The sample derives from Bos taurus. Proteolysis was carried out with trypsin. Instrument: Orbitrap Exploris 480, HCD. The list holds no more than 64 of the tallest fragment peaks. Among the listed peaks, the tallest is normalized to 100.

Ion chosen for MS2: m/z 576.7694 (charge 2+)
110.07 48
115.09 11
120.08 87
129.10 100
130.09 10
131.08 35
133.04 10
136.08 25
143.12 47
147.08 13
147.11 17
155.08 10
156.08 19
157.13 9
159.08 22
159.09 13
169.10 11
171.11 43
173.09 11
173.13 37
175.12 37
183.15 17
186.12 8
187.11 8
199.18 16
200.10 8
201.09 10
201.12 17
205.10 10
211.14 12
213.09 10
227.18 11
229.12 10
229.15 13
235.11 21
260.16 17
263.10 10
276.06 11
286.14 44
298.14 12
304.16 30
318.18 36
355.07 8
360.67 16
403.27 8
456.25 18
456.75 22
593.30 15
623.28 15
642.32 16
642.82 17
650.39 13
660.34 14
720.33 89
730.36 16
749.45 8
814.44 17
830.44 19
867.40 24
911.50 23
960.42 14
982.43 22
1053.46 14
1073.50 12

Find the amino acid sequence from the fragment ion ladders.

With a charge of 2+, the precursor at m/z 576.7694 amounts to 1151.524 Da as a neutral molecule.

For the y series, read from the C-terminus and start from water plus a proton (19.018):
y1 175.12: +156.10 = R
y2 304.16: +129.04 = E
y ion 623.28: +319.12 = unidentified residues
y ion 720.33: +97.05 = P
y ion 867.40: +147.07 = F
y ion 982.43: +115.03 = D
y ion 1053.46: +71.03 = A
Step from the last y ion to MH+: 99.07 = V

Here is the b series, read from the N-terminus and starting from a proton (1.007):
b2 171.11: +170.10 = possibly A + V, or G + L/I
b3 286.14: +115.03 = D

Together the steps give VADFP[gap 319.12]ER, with each open stretch written as its mass.

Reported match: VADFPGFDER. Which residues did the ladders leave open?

319.12: GFD, 319.117 by calculation
Total: 1151.525 Da calculated, 1151.524 Da from the precursor.

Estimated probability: 99%
Ion assignments: Imm-F at 120.08, a(2) at 143.12, b(2) at 171.11, y(1) at 175.12, b(3) at 286.14, y(2) at 304.16, y(6)(2+) at 360.67, y(5) at 623.28, y(6) at 720.33, y(7) at 867.40, y(8) at 982.43, y(9) at 1053.46